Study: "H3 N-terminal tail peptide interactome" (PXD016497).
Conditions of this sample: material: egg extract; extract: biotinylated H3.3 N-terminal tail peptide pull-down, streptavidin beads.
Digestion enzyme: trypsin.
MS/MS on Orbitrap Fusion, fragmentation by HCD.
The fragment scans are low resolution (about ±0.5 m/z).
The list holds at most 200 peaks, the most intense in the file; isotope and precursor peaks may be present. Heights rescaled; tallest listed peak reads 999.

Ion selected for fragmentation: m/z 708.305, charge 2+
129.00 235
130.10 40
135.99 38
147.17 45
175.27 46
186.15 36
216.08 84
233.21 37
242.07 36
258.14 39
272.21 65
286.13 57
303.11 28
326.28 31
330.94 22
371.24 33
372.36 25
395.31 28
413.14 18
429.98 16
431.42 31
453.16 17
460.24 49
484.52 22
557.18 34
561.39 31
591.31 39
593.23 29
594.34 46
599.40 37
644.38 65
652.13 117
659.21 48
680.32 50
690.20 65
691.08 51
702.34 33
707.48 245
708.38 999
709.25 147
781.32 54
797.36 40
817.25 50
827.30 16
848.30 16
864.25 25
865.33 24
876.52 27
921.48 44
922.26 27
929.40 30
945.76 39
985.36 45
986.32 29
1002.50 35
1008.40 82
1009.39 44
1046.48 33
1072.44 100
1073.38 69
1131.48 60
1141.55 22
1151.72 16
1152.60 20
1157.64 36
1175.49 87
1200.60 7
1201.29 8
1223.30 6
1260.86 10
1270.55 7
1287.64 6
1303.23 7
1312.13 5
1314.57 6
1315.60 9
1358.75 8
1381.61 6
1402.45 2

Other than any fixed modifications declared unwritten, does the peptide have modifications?
Yes. The peptide carries the following: oxidation on M7.

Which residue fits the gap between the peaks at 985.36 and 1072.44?
The match is serine (S): gap 87.08, residue mass 87.03.

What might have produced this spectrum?
GASQSGM[+15.9949]TGYGMPR - near certain

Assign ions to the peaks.
129.00 b2
135.99 immonium Y
216.08 b3
272.21 y2
413.14 b5-H2O
460.24 y4
644.38 y12(2+)
680.32 y6
781.32 y7
985.36 y9
986.32 y9+i
1072.44 y10
1073.38 y10+i
1200.60 y11
1270.55 y12-NH3
1287.64 y12
1358.75 y13

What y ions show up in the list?
y2, y4, y6, y7, y9, y10, y11, y12 and y13.